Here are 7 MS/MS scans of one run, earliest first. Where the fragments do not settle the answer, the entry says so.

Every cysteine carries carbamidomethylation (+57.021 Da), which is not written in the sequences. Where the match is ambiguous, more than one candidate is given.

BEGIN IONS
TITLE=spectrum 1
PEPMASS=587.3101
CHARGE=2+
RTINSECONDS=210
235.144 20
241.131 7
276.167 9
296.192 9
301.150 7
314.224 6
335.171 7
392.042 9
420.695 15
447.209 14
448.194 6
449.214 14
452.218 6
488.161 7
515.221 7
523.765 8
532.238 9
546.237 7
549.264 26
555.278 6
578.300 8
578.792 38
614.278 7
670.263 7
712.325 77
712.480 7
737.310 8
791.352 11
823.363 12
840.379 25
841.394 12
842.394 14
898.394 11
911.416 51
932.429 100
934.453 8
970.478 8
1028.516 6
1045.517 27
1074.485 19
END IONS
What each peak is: 932.43 (y9) | 1045.52 (y10) | 970.48 (b9) | 301.15 (y3-H2O) | 296.19 (b3-NH3) | 578.30 (p-H2O++) | 578.79 (p-NH3++)
Peptide: KIAADLNEDGK
Assignment confidence: toss-up, 55%

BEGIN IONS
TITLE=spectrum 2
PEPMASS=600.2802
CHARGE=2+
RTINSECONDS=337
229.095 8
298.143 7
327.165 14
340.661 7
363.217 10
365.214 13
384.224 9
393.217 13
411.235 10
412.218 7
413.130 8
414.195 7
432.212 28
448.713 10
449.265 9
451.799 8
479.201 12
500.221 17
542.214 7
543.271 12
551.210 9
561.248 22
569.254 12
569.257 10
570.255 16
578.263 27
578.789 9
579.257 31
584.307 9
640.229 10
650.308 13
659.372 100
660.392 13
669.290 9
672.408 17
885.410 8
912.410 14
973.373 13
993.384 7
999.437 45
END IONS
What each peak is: 650.31 (y6) | 912.41 (y8) | 999.44 (y9) | 500.22 (y9++)
Peptide: SISDFPTPEGK with a sodium ion in place of a proton (+21.982 Da) (unlocalised)
Assignment confidence: toss-up, 40%

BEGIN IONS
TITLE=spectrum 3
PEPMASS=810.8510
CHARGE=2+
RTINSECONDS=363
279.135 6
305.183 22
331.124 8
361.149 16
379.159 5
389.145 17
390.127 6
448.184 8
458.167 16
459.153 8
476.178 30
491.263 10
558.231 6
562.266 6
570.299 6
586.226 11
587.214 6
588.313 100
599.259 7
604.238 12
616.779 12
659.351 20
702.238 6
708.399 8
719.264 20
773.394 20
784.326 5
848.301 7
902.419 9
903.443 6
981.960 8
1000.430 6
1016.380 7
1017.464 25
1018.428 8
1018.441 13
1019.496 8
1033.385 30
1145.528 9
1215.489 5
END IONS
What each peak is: 305.18 (y3) | 491.26 (y4) | 588.31 (y5) | 659.35 (y6) | 773.39 (y7) | 1017.46 (y9) | 1145.53 (y10) | 616.78 (y11++) | 389.15 (b3) | 476.18 (b4) | 604.24 (b5) | 719.26 (b6) | 848.30 (b7) | 1033.39 (b9) | 570.30 (y5-H2O) | 1000.43 (y9-NH3) | 458.17 (b4-H2O) | 459.15 (b4-NH3) | 586.23 (b5-H2O) | 587.21 (b5-NH3) | 702.24 (b6-NH3) | 361.15 (a3) | 448.18 (a4) | 331.12 (int. SQD) | 379.16 (int. YSQ)
Peptide: (pyro)-ENYSQDENAPWASK
Assignment confidence: likely, 75%

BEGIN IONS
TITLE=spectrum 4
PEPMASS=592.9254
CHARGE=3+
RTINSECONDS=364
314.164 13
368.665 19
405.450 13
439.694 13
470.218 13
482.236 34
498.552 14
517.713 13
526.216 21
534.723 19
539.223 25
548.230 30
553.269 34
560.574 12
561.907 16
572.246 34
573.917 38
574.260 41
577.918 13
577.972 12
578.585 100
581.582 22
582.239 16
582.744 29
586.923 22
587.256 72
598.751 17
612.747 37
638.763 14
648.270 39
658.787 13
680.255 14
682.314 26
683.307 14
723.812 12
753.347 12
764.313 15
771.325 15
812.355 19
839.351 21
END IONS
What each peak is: 482.24 (y4) | 553.27 (y5) | 682.31 (y6) | 498.55 (y13+++) | 573.92 (y15+++) | 764.31 (b7) | 638.76 (y11-NH3++) | 586.92 (p-H2O+++) | 587.26 (p-NH3+++)
Peptide: GPETVELTTEEAYSGR plus a calcium ion in place of two protons (+37.947 Da), site not determined
Assignment confidence: toss-up, 40%

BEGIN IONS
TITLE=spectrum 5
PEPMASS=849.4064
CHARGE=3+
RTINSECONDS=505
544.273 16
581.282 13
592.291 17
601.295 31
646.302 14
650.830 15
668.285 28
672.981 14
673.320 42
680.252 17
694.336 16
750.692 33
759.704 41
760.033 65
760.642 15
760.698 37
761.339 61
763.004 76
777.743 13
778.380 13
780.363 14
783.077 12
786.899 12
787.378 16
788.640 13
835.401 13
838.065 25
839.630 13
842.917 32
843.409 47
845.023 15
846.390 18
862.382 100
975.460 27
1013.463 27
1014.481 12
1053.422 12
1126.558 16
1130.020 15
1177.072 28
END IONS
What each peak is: 646.30 (y5) | 761.34 (y6) | 862.38 (y7) | 975.46 (y8) | 673.32 (y11++) | 544.27 (b9++) | 601.30 (b10++) | 842.92 (b14++) | 592.29 (b10-H2O++) | 843.41 (p-H2O+++)
Peptide: GHTLIWHNQNPSWLTN(deam)GNWNR
Assignment confidence: very likely, 85%
Organism: Acetivibrio thermocellus; Order taken from the database: G1-Q9, P11-W13, G17-R21

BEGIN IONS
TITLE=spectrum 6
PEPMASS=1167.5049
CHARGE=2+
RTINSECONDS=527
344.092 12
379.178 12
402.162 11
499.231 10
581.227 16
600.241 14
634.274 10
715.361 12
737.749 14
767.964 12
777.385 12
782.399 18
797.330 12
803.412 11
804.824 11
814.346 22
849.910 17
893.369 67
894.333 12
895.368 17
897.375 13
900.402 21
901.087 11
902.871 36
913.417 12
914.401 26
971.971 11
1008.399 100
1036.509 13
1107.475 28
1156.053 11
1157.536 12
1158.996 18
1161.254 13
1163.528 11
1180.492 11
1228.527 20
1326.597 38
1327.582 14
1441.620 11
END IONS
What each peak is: 379.18 (y3) | 581.23 (y5) | 893.37 (y8) | 1008.40 (y9) | 1107.48 (y10) | 600.24 (b4) | 814.35 (b6) | 913.42 (b7) | 1326.60 (b11) | 1441.62 (b12) | 1159.00 (p-NH3++)
Peptide: FYAW(diox)DVVNEAVDPNTSDGM(ox)R
Assignment confidence: long shot, 35%

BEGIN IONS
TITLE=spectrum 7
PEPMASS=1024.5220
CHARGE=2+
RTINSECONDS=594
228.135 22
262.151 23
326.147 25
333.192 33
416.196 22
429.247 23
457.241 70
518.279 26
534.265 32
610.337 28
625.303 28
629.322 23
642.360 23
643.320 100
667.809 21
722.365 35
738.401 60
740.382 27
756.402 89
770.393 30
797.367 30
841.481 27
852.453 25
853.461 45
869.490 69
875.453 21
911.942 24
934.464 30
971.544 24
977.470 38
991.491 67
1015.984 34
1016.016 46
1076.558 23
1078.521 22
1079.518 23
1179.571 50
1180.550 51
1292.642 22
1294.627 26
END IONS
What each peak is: 333.19 (y2) | 518.28 (y4) | 934.46 (y8) | 991.49 (y9) | 1078.52 (y10) | 1179.57 (y11) | 1292.64 (y12) | 228.14 (b2) | 457.24 (b4) | 643.32 (b5) | 756.40 (b6) | 869.49 (b7) | 625.30 (b5-H2O) | 738.40 (b6-H2O) | 852.45 (b7-NH3) | 429.25 (a4) | 1016.02 (p-NH3++) | 416.20 (int. TQW) | 1079.52 (y10 isotope)
Peptide: INTQWLLTSGTTE(me)ANAWK
Assignment confidence: very likely, 85%
Organism: Streptomyces avidinii; Order taken from the database: I1-N2, T3-Q4, T11-A14, N15-A16, W17-K18

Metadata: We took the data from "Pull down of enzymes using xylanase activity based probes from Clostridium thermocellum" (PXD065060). The sample was prepared from Acetivibrio thermocellus DSM 2360. The sample: strain: DSM 2360; material: secretome; medium: MTC medium with cellobiose. Enzyme: trypsin. The instrument in this experiment was timsTOF HT.